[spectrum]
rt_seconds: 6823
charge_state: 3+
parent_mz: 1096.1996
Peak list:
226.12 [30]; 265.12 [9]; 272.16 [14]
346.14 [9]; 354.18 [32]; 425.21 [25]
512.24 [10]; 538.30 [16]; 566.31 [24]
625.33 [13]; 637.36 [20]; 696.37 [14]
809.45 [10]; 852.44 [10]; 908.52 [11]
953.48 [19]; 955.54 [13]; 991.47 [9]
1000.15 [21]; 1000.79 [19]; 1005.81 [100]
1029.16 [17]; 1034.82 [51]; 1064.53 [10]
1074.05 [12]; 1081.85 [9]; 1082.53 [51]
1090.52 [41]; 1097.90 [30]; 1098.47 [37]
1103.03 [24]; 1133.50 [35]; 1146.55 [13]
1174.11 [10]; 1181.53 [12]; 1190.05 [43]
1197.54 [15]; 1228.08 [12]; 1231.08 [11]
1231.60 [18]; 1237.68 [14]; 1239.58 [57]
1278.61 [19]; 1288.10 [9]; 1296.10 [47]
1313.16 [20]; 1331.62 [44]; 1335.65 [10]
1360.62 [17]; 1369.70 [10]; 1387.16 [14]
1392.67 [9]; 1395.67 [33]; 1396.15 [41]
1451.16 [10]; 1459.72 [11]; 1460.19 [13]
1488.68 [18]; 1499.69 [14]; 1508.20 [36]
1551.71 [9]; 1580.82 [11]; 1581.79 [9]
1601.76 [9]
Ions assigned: no assignments
Candidates: no reliable match
Neutral mass: 3285.577 Da

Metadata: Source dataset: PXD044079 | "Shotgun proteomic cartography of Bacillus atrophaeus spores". The specimen is from Bacillus atrophaeus ATCC 9372. Conditions of this sample: strain: ATCC 9372; material: spores; extract: SDS-PAGE single band, trypsin digest. The peptides come from proteins digested with trypsin. Mass spectrometer: Q Exactive HF.